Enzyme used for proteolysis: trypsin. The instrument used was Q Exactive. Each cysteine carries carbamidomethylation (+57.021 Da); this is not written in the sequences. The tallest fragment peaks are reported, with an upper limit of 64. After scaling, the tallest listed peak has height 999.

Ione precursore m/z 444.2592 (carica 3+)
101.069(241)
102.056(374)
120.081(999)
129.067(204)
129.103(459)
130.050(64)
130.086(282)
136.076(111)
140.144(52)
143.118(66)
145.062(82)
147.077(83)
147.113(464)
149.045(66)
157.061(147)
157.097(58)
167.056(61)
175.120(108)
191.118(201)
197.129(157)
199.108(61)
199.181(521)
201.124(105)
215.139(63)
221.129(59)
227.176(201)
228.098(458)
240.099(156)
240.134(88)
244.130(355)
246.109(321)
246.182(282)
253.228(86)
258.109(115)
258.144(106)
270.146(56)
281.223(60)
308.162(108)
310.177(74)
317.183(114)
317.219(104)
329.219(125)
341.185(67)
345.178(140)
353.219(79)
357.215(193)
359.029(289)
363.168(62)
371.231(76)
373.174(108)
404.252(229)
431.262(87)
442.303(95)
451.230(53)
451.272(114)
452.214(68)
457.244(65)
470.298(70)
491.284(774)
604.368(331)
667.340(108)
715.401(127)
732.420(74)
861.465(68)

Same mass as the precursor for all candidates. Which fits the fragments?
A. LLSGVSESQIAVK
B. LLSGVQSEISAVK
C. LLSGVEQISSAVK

Option C, LLSGVEQISSAVK.

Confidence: near certain, 99%
Annotated peaks:
102.056 Imm-E
129.103 y1-H2O
130.086 y1-NH3
147.113 y1
199.181 a2
227.176 b2
228.098 internal SSA-H2O
240.134 internal LSG-H2O
244.130 internal SGV
246.109 internal SSA
246.182 y2
258.144 internal LSG
317.219 y3
345.178 internal SSAV
353.219 b4-H2O
357.215 internal LSGV
371.231 b4
373.174 internal SGVE
404.252 y4
442.303 a5
470.298 b5
491.284 y5
604.368 y6
715.401 y7-NH3
732.420 y7
861.465 y8